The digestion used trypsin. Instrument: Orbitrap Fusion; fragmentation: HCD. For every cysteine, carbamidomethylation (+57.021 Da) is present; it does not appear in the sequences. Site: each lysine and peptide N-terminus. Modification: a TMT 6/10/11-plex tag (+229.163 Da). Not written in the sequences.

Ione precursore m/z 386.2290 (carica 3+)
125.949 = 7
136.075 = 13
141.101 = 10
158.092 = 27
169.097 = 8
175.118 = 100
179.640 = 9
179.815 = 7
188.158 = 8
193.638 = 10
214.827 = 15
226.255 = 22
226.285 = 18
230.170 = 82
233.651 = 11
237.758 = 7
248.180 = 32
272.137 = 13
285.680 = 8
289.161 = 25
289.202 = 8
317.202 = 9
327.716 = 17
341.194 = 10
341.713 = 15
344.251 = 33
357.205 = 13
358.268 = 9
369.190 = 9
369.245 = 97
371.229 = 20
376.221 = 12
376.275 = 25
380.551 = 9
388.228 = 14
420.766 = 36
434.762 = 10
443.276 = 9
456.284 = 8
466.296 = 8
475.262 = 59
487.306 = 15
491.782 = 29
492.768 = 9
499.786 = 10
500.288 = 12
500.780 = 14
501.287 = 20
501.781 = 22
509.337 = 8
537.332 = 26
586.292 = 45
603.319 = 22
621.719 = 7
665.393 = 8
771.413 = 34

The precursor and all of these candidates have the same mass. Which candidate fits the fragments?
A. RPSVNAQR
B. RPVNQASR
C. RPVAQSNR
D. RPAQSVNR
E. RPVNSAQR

D

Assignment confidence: very strong
Peak annotations: 175.118 is y(1), 289.161 is y(2), 388.228 is y(3), 475.262 is y(4), 603.319 is y(5), 771.413 is y(7), 193.638 is b(1)++, 341.713 is b(4)++, 434.762 is b(6)++, 491.782 is b(7)++, 158.092 is y(1)-NH3, 272.137 is y(2)-NH3, 586.292 is y(5)-NH3, 466.296 is b(2)-NH3, 233.651 is b(2)-NH3++, 537.332 is b(3)-NH3, 665.393 is b(4)-NH3, 376.221 is b(5)-H2O++, 380.551 is prec-NH3+++, 141.101 is internal-PA-CO, 169.097 is internal-PA, 230.170 is whole tag